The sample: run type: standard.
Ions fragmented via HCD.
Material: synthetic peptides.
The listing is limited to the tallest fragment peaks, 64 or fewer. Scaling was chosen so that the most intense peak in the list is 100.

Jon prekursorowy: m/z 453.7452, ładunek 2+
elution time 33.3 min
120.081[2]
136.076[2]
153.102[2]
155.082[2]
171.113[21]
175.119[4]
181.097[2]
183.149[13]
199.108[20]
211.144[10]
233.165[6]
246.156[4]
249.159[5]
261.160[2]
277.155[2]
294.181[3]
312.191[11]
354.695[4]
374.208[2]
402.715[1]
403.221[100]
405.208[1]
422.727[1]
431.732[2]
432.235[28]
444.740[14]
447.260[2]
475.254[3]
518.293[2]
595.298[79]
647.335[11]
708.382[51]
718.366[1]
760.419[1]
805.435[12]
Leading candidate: TPIYWAR
Match probability: 99%
Mods: none; Formula: C44H63N11O10; Monoisotopic mass: 905.4759 Da; Intensity explained: 92%; Neutral mass: 905.476 Da; Order taken from the database: none
Peak labels:
120.081[2] ?
136.076[2] Y immonium
153.102[2] ?
155.082[2] ?
171.113[21] a2
175.119[4] y1
181.097[2] b2-H2O
183.149[13] internal PI-CO
199.108[20] b2
211.144[10] internal PI
233.165[6] ?
246.156[4] y2
249.159[5] internal IY-CO
261.160[2] ?
277.155[2] internal IY
294.181[3] b3-H2O
312.191[11] b3
354.695[4] y5(2+)
374.208[2] internal PIY
402.715[1] ?
403.221[100] y6(2+)
405.208[1] ?
422.727[1] ?
431.732[2] ?
432.235[28] y3
444.740[14] p-H2O(2+)
447.260[2] a4
475.254[3] b4
518.293[2] ?
595.298[79] y4
647.335[11] ?
708.382[51] y5
718.366[1] ?
760.419[1] ?
805.435[12] y6